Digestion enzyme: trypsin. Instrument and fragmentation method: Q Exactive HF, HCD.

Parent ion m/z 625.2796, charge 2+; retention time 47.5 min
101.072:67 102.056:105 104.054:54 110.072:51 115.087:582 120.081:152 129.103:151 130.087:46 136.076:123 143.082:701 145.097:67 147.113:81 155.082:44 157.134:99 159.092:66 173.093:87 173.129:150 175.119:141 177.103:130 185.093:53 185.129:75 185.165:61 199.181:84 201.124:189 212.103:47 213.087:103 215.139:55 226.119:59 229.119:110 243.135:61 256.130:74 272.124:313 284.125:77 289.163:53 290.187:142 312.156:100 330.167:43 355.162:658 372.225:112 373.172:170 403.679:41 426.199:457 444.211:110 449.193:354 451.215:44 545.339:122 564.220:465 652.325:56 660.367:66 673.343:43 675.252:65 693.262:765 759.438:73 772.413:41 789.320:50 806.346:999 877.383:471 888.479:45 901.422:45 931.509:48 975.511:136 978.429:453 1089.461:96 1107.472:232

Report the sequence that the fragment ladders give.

Neutral mass 1248.545 Da (precursor m/z 625.2796, 2+).

y series (read from the C-terminus; start 19.018, water plus a proton):
y1 175.119: +156.101 = R
y2 289.163: +114.044 = N
y3 449.193: +160.030 = C(+57.02)
y4 564.220: +115.027 = D
y5 693.262: +129.042 = E
y6 806.346: +113.084 = L/I
y7 877.383: +71.037 = A
y8 978.429: +101.046 = T
y9 1107.472: +129.043 = E
Spacing between the final y ion and MH+: 142.08 = a gap consistent with A + A

b series read N-terminus first; origin at a proton (1.007):
b 143.082: +142.075 = a gap consistent with A + A
b 272.124: +129.042 = E
b 373.172: +101.048 = T
b 444.211: +71.039 = A

That gives <142.075>ETALEDC(cam)NR; these steps do not settle the rest. L is written for L/I.

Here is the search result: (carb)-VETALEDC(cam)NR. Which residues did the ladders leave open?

(carb)-V accounts for the 142.075 gap (calc. 142.074).
Its calculated mass is 1248.540 Da, and the precursor gives 1248.545.

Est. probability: 90%
Fragment ions:
102.06,E immonium
115.09,a1+
143.08,b1+
145.10,internal-TA-CO
155.08,internal-TA-H2O
157.13,internal-AL-CO
173.09,internal-TA
175.12,y1+
185.13,internal-AL
215.14,internal-LE-CO
243.14,internal-LE
272.12,b2+
289.16,y2+
355.16,b3-H2O+
373.17,b3+
403.68,y6++
426.20,b4-H2O+
444.21,b4+
449.19,y3+
564.22,y4+
675.25,y5-H2O+
693.26,y5+
789.32,y6-NH3+
806.35,y6+
877.38,y7+
978.43,y8+
1089.46,y9-H2O+
1107.47,y9+